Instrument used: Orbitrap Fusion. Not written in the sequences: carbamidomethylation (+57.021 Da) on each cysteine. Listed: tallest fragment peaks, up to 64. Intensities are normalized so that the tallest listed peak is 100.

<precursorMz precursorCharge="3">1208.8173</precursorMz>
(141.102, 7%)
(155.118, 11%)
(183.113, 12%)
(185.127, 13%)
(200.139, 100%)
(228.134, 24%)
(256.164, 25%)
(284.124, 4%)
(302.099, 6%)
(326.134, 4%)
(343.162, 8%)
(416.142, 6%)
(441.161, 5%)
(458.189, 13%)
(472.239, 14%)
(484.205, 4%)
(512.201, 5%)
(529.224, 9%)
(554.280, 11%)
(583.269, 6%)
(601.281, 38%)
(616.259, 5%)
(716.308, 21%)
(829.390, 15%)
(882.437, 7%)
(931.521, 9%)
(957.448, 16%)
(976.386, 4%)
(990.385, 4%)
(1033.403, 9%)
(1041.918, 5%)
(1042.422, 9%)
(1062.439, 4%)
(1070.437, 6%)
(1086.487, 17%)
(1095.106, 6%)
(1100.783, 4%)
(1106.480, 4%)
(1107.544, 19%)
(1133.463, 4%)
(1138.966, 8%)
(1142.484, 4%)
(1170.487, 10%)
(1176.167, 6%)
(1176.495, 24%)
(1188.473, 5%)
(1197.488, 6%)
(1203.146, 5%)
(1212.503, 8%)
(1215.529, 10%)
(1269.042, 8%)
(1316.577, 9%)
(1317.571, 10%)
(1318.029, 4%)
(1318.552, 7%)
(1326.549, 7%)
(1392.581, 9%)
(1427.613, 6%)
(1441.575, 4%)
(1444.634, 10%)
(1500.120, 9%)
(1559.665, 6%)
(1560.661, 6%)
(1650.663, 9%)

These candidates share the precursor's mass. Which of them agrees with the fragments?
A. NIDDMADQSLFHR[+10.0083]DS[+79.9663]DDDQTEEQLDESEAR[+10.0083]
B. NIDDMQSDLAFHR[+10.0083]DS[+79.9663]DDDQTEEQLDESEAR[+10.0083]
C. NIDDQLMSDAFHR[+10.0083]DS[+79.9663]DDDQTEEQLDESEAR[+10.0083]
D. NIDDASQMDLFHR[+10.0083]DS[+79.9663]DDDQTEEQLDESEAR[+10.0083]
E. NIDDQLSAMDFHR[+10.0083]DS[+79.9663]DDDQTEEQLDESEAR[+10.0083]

Choice D, NIDDASQMDLFHR[+10.0083]DS[+79.9663]DDDQTEEQLDESEAR[+10.0083]. Matching the b and y ions to the spectrum gives 18 for A, 16 for B, 16 for C, 20 for D and 16 for E.

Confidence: 0.99
Assignments: y1 = 185.127, a2 = 200.139, b2 = 228.134, y2 = 256.164, internal DDA = 302.099, b3-NH3 = 326.134, b3 = 343.162, b4-NH3 = 441.161, b4 = 458.189, y4 = 472.239, b5-NH3 = 512.201, b5 = 529.224, y5-H2O = 583.269, y5 = 601.281, b6 = 616.259, y6 = 716.308, y7 = 829.390, y8 = 957.448, b9 = 990.385, b17²⁺ = 1033.403, b18-H3PO4²⁺ = 1041.918, b18-H3PO4²⁺ 13C = 1042.422, y18-H3PO4²⁺ = 1070.437, y9 = 1086.487, y19-H3PO4²⁺ = 1138.966, prec-H3PO4³⁺ = 1176.167, prec-NH3³⁺ = 1203.146, y20-H3PO4²⁺ = 1212.503, y10 = 1215.529, y21-H3PO4²⁺ = 1269.042, y11 = 1316.577, y11 13C = 1317.571, y21²⁺ = 1318.029, y21²⁺ 13C = 1318.552, y22-H3PO4²⁺ = 1326.549, y12-NH3 = 1427.613, y12 = 1444.634, y13 = 1559.665, y13 13C = 1560.661